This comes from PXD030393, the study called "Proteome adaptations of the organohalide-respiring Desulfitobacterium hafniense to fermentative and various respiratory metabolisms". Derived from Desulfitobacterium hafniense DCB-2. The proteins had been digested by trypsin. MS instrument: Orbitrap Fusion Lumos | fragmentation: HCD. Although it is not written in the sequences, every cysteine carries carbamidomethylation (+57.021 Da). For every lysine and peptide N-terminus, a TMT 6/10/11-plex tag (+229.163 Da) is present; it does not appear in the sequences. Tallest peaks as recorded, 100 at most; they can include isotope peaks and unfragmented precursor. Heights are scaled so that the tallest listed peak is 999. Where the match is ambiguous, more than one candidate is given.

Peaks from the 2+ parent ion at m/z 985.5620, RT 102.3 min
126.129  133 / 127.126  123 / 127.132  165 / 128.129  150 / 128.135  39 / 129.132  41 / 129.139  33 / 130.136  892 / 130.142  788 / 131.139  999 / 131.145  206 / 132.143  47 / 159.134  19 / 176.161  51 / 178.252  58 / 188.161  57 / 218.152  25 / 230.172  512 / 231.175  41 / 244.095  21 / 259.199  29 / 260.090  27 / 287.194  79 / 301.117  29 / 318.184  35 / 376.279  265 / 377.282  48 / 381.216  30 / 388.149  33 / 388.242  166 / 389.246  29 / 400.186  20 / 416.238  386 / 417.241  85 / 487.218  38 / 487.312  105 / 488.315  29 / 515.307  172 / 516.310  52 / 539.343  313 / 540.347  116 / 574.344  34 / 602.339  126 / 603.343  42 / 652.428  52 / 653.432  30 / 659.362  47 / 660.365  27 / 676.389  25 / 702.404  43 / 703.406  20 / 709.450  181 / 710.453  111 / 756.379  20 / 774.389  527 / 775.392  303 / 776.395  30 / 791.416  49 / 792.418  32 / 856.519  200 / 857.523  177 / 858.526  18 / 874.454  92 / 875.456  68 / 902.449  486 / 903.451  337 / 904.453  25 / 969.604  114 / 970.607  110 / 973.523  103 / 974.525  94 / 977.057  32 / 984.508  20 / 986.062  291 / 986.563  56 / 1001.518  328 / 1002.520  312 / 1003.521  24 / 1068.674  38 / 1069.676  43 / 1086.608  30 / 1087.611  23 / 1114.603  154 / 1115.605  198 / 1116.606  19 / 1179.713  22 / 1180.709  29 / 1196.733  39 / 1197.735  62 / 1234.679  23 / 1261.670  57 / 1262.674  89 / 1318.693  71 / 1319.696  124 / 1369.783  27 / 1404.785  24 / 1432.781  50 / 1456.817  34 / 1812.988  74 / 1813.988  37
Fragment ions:
376.28 → y1 +K
539.34 → y2 +Y
652.43 → y3 +I
709.45 → y4 +G
856.52 → y5 +F
969.60 → y6 +I
1068.67 → y7 +V
1196.73 → y8 +Q
287.19 → b1 +G
416.24 → b2 +E
515.31 → b3 +V
602.34 → b4 +S
659.36 → b5 +G
774.39 → b6 +D
902.45 → b7 +Q
1001.52 → b8 +V
1114.60 → b9 +I
1261.67 → b10 +F
1318.69 → b11 +G
1179.71 → y8-NH3
676.39 → y10-NH3²⁺
756.38 → b6-H2O
259.20 → a1
388.24 → a2
487.31 → a3
574.34 → a4
874.45 → a7
973.52 → a8
1086.61 → a9
244.10 → int(DQ)
260.09 → int(SGD)
301.12 → int(GDQ)
318.18 → int(IFG)
388.15 → int(SGDQ)
400.19 → int(GDQV)
230.17 → intact tag
126.13 → tag reporter
127.13 → tag reporter
127.13 → tag reporter
128.13 → tag reporter
128.14 → tag reporter
129.13 → tag reporter
129.14 → tag reporter
130.14 → tag reporter
130.14 → tag reporter
131.14 → tag reporter
131.15 → tag reporter
132.14 → tag reporter iso1
231.18 → intact tag iso1
377.28 → y1 iso1
389.25 → a2 iso1
417.24 → b2 iso1
488.32 → a3 iso1
516.31 → b3 iso1
540.35 → y2 iso1
603.34 → b4 iso1
653.43 → y3 iso1
660.37 → b5 iso1
710.45 → y4 iso1
775.39 → b6 iso1
776.40 → b6 iso2
857.52 → y5 iso1
858.53 → y5 iso2
875.46 → a7 iso1
903.45 → b7 iso1
904.45 → b7 iso2
970.61 → y6 iso1
974.53 → a8 iso1
1002.52 → b8 iso1
1003.52 → b8 iso2
1069.68 → y7 iso1
1087.61 → a9 iso1
1115.61 → b9 iso1
1116.61 → b9 iso2
1180.71 → y8-NH3 iso1
Top hit: GEVSGDQVIFGIYK
Posterior probability: 99%
Monoisotopic mass: 1969.0926 Da; Error: +8.5 ppm; Explained intensity: 89%; Backbone bonds with an ion: 13 of 13; Order not fixed by the main ion series: none